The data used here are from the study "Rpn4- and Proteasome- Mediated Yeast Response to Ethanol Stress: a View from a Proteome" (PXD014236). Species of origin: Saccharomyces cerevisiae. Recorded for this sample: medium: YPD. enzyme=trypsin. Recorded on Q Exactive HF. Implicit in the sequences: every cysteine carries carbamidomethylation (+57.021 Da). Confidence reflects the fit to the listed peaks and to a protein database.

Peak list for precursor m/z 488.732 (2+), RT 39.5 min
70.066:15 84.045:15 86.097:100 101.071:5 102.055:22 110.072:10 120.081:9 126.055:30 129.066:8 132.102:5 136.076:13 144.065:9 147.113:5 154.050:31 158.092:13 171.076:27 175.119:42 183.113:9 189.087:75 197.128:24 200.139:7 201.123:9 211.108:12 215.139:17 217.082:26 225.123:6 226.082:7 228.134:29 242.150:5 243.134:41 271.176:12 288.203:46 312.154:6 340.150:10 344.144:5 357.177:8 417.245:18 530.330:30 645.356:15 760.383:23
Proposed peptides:
1. SEDDIELR: almost certain, 99%
Modified residues: none
Formula: C39H65N11O18
Calculated monoisotopic mass: 975.4509 Da
Intensity explained: 63%
Backbone bonds with an ion: 6 of 7
From protein: Importin subunit beta-4 (KAP123, P40069)
Location: 542-549
Measured neutral mass: 975.449 Da
Peptide ends: one end was not made by the enzyme
Peak assignments: 86.097 (immonium L/I), 189.087 (a2), 288.203 (y2), 175.119 (y1), 243.134 (int(IE)), 530.330 (y4), 217.082 (b2), 760.383 (y6), 102.055 (immonium E), 417.245 (y3), 215.139 (int(IE-CO)), 645.356 (y5), 84.045 (immonium E-H2O), 158.092 (y1-NH3), 271.176 (y2-NH3), 225.123 (int(IE-H2O)), 344.144 (int(DDI))